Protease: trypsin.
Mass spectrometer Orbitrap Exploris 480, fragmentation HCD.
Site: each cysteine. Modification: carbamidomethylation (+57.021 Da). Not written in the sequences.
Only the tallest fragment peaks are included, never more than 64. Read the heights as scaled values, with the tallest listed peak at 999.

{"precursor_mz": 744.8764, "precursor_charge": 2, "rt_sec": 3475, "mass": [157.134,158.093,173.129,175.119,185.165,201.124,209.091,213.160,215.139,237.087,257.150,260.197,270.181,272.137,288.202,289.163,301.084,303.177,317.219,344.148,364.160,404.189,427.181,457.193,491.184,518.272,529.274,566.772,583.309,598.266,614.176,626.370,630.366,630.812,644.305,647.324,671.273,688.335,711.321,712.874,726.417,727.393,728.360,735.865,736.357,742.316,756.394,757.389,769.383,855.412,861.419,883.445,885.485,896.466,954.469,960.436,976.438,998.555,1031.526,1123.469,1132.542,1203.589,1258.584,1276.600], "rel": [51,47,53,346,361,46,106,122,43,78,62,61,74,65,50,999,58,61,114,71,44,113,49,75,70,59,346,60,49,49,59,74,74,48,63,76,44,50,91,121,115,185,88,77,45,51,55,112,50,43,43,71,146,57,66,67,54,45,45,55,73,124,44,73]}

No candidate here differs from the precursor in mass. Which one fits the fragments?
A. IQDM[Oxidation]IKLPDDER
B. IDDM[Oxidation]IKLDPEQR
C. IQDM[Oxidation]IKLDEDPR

Choice B, IDDM[Oxidation]IKLDPEQR. Totals of matched b and y ions: 2 for A, 10 for B and 2 for C.

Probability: 0.99
Fragment assignments: {"158.093": "y1-17", "175.119": "y1", "201.124": "a2", "303.177": "y2", "344.148": "b3", "491.184": "b4", "529.274": "y4", "630.812": "y10^2+", "644.305": "y5", "688.335": "y11^2+", "712.874": "precursor-64^2+", "735.865": "precursor-18^2+", "736.357": "precursor-17^2+", "757.389": "y6", "885.485": "y7"}